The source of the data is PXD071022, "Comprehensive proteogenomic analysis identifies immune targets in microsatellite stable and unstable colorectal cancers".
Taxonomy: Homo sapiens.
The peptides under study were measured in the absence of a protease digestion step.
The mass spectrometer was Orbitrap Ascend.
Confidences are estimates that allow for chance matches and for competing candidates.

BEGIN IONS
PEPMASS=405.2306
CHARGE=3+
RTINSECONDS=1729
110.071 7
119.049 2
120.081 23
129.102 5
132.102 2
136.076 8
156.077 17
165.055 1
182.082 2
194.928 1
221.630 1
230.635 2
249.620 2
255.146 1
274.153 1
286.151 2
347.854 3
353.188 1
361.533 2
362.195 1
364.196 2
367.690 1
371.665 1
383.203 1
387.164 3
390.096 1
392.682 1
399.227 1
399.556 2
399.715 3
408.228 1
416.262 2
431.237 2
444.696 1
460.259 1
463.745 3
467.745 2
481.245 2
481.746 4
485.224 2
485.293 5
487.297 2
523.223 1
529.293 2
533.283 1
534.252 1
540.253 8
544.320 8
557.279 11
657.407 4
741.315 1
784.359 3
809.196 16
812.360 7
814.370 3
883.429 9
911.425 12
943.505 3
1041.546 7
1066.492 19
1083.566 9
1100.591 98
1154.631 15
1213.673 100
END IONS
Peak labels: y1 = 132.102, y3 = 416.262, y4 = 487.297, y5 = 544.320, y6 = 657.407, y9^2 = 529.293, b2 = 286.151, b3^2 = 221.630, b4 = 557.279, b6^2 = 364.196, b7^2 = 399.715, b8^2 = 463.745, b4-NH3 = 540.253, b9-NH3^2 = 533.283, parent-H2O^3 = 399.227, parent-NH3^3 = 399.556, parent = 1213.673
Best hit: RERDLGAQRL - 0.90
Calculated monoisotopic mass: 1212.6687 Da
Share of listed intensity explained: 33%
Bond coverage: 9 of 9
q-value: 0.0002
Protein match: Coiled-coil domain-containing protein 88B (CCDC88B, A6NC98)
Protein positions: 218-227
Precursor neutral mass: 1212.670 Da
Order not shown by the fragments: none